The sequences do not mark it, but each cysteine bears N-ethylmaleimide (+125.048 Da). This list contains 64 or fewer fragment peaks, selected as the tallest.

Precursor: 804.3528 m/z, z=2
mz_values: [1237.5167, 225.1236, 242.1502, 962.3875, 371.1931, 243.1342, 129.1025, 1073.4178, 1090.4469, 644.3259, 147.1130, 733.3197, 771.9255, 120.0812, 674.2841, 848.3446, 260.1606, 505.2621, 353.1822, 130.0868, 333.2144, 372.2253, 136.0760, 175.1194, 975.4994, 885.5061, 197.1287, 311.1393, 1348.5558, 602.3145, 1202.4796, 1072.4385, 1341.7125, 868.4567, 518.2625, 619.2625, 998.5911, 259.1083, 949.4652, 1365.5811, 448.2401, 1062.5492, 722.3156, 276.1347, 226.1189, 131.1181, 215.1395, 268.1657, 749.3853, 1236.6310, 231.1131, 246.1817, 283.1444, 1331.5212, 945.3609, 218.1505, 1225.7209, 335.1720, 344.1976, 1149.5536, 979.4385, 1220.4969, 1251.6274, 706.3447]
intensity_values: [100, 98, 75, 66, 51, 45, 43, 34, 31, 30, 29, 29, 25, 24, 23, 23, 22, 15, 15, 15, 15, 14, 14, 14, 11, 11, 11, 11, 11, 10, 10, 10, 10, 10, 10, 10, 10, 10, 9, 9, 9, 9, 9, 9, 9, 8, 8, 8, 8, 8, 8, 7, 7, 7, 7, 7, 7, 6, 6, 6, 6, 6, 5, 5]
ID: [Acetyl]-SLQFQNDCGDSVK (confidence 0.99)
Molecular formula: C67H102N18O26S | Precursor mass error: -1.4 ppm | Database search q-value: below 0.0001 | Measured neutral mass: 1606.691 Da | Stretches of unproven order: S1-L2
Labelled peaks: 120.0812 [imm(F)]; 129.1025 [y(1)-H2O]; 130.0868 [y(1)-NH3]; 147.1130 [y(1)]; 215.1395 [a(2)]; 225.1236 [b(2)-H2O]; 242.1502 [int. LQ]; 243.1342 [b(2)]; 246.1817 [y(2)]; 276.1347 [int. QF]; 333.2144 [y(3)]; 353.1822 [b(3)-H2O]; 371.1931 [b(3)]; 448.2401 [y(4)]; 505.2621 [y(5)]; 518.2625 [b(4)]; 619.2625 [y(10)++]; 674.2841 [y(11)-H2O++]; 733.3197 [y(6)]; 848.3446 [y(7)]; 945.3609 [y(8)-NH3]; 962.3875 [y(8)]; 1072.4385 [y(9)-H2O]; 1073.4178 [y(9)-NH3]; 1090.4469 [y(9)]; 1220.4969 [y(10)-NH3]; 1237.5167 [y(10)]; 1348.5558 [y(11)-NH3]; 1365.5811 [y(11)]
Probably mixed in: YGDKEIEGSPFKLEAFPTGEAK/3 at m/z 805.07, with 218.1505 [y(2)]; 602.3145 [y(6)]; 706.3447 [b(6)]; 749.3853 [y(7)]; 949.4652 [y(9)]; 979.4385 [b(9)]; 1062.5492 [y(10)]

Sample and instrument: Sample organism: Drosophila melanogaster. Digestion was done with trypsin. Which instrument and fragmentation? Q Exactive Plus and HCD.